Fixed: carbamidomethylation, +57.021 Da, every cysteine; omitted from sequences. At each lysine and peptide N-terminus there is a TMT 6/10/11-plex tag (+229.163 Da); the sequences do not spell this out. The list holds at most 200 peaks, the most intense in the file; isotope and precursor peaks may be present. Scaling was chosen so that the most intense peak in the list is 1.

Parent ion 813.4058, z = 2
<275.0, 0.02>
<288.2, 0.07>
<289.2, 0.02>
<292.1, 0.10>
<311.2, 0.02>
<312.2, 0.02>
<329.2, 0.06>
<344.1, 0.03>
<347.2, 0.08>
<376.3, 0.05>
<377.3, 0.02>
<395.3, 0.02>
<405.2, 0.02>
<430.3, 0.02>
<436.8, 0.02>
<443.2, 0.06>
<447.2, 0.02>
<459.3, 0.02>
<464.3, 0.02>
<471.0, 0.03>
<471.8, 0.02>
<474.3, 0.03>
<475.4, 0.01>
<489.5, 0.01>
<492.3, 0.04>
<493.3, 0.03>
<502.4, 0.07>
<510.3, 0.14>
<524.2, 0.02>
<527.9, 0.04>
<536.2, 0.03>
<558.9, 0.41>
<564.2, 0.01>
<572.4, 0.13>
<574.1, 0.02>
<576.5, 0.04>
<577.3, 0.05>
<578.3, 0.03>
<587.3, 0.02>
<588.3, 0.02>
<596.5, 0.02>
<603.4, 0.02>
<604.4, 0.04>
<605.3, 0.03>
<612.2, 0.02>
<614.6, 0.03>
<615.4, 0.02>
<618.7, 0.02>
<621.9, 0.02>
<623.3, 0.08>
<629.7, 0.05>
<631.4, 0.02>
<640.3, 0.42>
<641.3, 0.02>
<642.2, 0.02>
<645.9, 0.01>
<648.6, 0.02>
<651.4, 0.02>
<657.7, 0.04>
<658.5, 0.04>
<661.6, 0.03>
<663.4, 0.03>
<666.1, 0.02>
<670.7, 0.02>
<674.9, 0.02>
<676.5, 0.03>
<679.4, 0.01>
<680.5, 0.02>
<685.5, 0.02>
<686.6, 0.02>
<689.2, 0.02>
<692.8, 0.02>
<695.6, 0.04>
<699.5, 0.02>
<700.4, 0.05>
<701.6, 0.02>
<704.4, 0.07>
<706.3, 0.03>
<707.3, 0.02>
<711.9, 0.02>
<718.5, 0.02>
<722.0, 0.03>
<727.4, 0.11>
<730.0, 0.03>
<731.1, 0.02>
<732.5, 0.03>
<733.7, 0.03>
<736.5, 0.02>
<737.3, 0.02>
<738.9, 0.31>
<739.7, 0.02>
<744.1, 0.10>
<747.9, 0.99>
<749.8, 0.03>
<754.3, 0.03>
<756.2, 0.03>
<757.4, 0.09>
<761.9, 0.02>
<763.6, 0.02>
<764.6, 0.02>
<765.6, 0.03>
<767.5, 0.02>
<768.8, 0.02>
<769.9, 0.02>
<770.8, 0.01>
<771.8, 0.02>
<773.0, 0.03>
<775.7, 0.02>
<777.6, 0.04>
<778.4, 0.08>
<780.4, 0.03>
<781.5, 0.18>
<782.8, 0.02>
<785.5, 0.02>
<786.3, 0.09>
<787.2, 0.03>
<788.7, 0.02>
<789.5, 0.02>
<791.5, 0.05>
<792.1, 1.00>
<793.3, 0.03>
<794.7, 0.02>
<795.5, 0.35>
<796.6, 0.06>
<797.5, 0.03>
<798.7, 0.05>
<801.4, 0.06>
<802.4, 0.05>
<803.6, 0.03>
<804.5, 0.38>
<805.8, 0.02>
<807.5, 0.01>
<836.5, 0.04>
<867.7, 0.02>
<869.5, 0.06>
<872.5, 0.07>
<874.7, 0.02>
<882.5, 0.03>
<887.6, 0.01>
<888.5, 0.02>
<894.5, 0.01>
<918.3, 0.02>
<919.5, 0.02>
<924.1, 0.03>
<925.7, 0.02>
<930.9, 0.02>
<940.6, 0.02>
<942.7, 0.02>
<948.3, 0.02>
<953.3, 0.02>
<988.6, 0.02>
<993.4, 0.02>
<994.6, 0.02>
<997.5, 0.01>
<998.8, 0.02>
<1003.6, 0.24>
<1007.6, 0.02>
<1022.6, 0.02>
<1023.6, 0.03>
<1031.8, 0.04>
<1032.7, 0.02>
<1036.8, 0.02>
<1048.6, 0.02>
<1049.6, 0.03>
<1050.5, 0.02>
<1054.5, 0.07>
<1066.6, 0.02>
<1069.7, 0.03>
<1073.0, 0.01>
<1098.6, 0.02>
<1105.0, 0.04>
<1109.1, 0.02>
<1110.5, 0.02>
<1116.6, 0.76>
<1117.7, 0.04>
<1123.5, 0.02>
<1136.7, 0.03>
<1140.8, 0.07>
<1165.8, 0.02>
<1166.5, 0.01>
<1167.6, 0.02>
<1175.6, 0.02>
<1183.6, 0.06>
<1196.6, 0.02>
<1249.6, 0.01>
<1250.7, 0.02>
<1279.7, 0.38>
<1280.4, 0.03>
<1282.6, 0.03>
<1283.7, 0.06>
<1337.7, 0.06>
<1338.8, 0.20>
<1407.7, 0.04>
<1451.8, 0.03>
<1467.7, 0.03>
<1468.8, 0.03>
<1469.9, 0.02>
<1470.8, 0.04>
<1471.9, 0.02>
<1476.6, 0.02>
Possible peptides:
  NVEGQDMLYQSL, 99%
Mods: only the fixed ones | Molecular formula: C67[13C]4H113N16[15N]O24S | Theoretical neutral mass: 1624.7970 Da | Bonds covered: 9 of 11
Assigned peaks: y3-H2O 329.2, y3 347.2, y4-H2O 492.3, y4 510.3, b3 572.4, y5 623.3, b5 757.4, parent-H2O++ 804.5, y7 869.5, b6 872.5, b7 1003.6, y9 1054.5, b8 1116.6, b8 iso1 1117.7, y10 1183.6, b9 1279.7, y11 1282.6, b10 1407.7

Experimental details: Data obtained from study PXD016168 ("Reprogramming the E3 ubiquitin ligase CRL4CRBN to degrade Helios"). The sample derives from Homo sapiens. Sample conditions: run type: fraction series; strain: Jurkat; material: cells; health: T-cell acute lymphoblastic leukemia cell line; time: 4 hours; tmt channels: vehicle (DMSO) x3, ALV1 1 µM, ALV2 1 µM; fraction: 13. Proteins were proteolysed with trypsin. Mass spectrometer Orbitrap Fusion Lumos, fragmentation CID. Fragment masses are of low resolution, good to about 0.5 m/z.